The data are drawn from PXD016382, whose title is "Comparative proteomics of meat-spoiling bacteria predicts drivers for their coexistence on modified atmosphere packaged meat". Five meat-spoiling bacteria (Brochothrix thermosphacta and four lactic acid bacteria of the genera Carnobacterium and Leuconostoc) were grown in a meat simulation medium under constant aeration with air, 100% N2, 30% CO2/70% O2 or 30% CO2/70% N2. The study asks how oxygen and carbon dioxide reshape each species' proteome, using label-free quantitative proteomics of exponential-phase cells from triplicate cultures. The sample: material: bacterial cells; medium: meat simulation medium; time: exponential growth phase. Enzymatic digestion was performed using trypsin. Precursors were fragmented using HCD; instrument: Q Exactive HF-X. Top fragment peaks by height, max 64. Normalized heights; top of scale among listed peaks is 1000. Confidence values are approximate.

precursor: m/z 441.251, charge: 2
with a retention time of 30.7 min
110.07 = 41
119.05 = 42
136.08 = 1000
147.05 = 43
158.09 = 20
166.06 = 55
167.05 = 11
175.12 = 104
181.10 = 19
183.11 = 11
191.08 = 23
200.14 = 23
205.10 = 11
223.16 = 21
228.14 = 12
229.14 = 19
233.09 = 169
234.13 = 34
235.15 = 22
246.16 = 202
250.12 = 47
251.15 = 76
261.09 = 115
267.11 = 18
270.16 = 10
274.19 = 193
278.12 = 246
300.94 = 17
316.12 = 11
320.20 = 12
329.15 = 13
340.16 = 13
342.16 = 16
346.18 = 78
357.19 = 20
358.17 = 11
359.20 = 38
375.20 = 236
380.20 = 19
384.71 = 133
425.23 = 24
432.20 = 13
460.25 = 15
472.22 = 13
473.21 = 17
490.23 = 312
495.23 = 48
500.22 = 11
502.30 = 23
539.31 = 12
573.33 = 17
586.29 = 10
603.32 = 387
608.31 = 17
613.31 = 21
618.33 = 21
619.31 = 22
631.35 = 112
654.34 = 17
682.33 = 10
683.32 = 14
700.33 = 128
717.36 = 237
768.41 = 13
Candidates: {"IHELDVR": "98%"}
Calculated monoisotopic mass: 880.4767 Da
Intensity explained: 16%
Bonds covered: 5 of 6
Protein: Multifunctional fusion protein (murI, A0ABP2B836)
Position in protein: 261-267
Organism: Leuconostoc gasicomitatum
Observed mass: 880.487 Da
Order taken from the database: L4-D5
Peak identities:
110.07 = 41 H immonium
119.05 = 42 n/a
136.08 = 1000 n/a
147.05 = 43 n/a
158.09 = 20 y1-NH3
166.06 = 55 n/a
167.05 = 11 n/a
175.12 = 104 y1
181.10 = 19 n/a
183.11 = 11 n/a
191.08 = 23 n/a
200.14 = 23 n/a
205.10 = 11 n/a
223.16 = 21 a2
228.14 = 12 n/a
229.14 = 19 n/a
233.09 = 169 n/a
234.13 = 34 n/a
235.15 = 22 n/a
246.16 = 202 n/a
250.12 = 47 n/a
251.15 = 76 b2
261.09 = 115 n/a
267.11 = 18 n/a
270.16 = 10 n/a
274.19 = 193 y2
278.12 = 246 n/a
300.94 = 17 n/a
316.12 = 11 n/a
320.20 = 12 n/a
329.15 = 13 n/a
340.16 = 13 n/a
342.16 = 16 n/a
346.18 = 78 n/a
357.19 = 20 n/a
358.17 = 11 n/a
359.20 = 38 n/a
375.20 = 236 n/a
380.20 = 19 b3
384.71 = 133 y6++
425.23 = 24 n/a
432.20 = 13 n/a
460.25 = 15 n/a
472.22 = 13 n/a
473.21 = 17 n/a
490.23 = 312 n/a
495.23 = 48 n/a
500.22 = 11 n/a
502.30 = 23 y4
539.31 = 12 n/a
573.33 = 17 n/a
586.29 = 10 n/a
603.32 = 387 n/a
608.31 = 17 b5
613.31 = 21 n/a
618.33 = 21 n/a
619.31 = 22 n/a
631.35 = 112 y5
654.34 = 17 n/a
682.33 = 10 n/a
683.32 = 14 n/a
700.33 = 128 n/a
717.36 = 237 n/a
768.41 = 13 y6
Likely interfering peptide: YNIDEAR [z=2] - y2 246.16, b2 278.12, y3 375.20, y4 490.23, y5 603.32, y6 717.36